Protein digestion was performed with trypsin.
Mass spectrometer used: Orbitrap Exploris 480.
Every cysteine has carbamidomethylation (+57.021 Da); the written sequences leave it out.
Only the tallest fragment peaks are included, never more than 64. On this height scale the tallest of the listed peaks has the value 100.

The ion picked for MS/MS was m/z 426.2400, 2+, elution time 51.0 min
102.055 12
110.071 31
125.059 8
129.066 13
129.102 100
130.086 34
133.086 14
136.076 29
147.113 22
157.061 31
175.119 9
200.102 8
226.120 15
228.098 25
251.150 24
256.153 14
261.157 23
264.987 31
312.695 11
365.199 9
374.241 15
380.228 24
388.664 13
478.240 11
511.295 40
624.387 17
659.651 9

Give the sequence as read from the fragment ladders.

A neutral mass of 850.465 Da follows from the precursor at m/z 426.2400 with charge 2+.

Beginning at water plus a proton (19.018), read the y ions from the C-terminus:
y1 147.113: +128.095 = K
y2 261.157: +114.044 = N
y3 374.241: +113.084 = L/I
y4 511.295: +137.054 = H
y5 624.387: +113.092 = L/I
Gap from the last y ion to MH+: 227.09 = unidentified residues

b ladder, read from the N-terminal end, beginning with a proton (1.007):
b1 157.061: +156.054 = Q with the terminal +27.99
b2 228.098: +71.037 = A
b4 478.240: +250.142 = a gap consistent with H + L/I
(MH+ - H2O) less the final b ion: 355.22 = unidentified residues

The peptide [Formyl]-QAIHLNK is the match, with a theoretical mass of 850.466 Da. These steps cannot tell L from I.

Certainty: 0.90
Peak labels: 110.071 (immonium H), 129.066 (a(1)), 129.102 (y(1)-H2O), 130.086 (y(1)-NH3), 147.113 (y(1)), 157.061 (b(1)), 200.102 (a(2)), 228.098 (b(2)), 251.150 (internal-IH), 256.153 (y(4)++), 261.157 (y(2)), 312.695 (y(5)++), 374.241 (y(3)), 478.240 (b(4)), 511.295 (y(4)), 624.387 (y(5))